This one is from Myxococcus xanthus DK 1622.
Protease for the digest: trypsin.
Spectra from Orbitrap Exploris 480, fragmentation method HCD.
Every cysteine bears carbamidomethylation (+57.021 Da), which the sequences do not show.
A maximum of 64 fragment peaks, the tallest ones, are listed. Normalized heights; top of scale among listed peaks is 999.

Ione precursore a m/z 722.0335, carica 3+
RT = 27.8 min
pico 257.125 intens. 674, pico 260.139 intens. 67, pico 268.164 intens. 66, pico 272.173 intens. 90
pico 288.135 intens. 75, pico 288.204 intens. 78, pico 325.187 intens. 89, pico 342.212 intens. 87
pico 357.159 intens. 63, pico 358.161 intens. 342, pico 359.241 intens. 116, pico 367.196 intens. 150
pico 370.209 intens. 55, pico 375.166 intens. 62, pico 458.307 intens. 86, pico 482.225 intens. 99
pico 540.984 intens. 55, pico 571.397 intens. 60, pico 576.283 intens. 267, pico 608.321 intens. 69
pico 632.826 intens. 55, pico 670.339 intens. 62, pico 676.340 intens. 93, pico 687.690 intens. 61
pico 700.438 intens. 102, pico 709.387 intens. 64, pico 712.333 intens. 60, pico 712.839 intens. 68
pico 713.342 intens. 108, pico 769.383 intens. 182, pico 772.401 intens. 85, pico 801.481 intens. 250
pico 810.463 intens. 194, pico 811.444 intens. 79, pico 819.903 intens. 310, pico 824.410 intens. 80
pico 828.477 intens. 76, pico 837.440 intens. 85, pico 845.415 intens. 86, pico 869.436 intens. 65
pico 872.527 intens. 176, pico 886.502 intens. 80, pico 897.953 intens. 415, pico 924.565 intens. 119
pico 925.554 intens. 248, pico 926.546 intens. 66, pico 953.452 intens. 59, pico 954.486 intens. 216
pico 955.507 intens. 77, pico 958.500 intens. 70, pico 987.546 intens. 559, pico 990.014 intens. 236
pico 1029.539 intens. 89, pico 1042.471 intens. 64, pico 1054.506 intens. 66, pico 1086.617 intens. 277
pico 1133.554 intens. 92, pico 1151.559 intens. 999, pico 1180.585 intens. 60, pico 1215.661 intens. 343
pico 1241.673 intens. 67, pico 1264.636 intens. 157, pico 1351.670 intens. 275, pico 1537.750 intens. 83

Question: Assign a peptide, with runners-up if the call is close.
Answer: GQALGVTWSLPTEDKVN[+0.9840]GYK (almost certain)

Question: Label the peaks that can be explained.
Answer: 367.196 (y3), 482.225 (y4), 709.387 (y6), 824.410 (y7), 953.452 (y8), 1054.506 (y9), 1151.559 (y10), 576.283 (y10²⁺), 1264.636 (y11), 632.826 (y11²⁺), 1351.670 (y12), 676.340 (y12²⁺), 1537.750 (y13), 769.383 (y13²⁺), 819.903 (y14²⁺), 869.436 (y15²⁺), 897.953 (y16²⁺), 954.486 (y17²⁺), 990.014 (y18²⁺), 257.125 (b3), 370.209 (b4), 1133.554 (y10-H2O), 342.212 (a4), 260.139 (int TW-CO), 288.135 (int TW), 375.166 (int TWS), 670.339 (int PTEDKV)

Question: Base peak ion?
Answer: The peak at m/z 1151.559 is y10: the last 10 residues (PTEDKVNGYK), charge 1+.

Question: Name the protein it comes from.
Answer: ATP-dependent zinc metalloprotease FtsH (ftsH, Q1D491), residues 443 to 462.

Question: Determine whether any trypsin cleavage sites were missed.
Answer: 1, C-terminal to K15.

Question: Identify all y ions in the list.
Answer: y3, y4, y6, y7, y8, y9, y10, y11, y12, y13, y14, y15, y16, y17 and y18.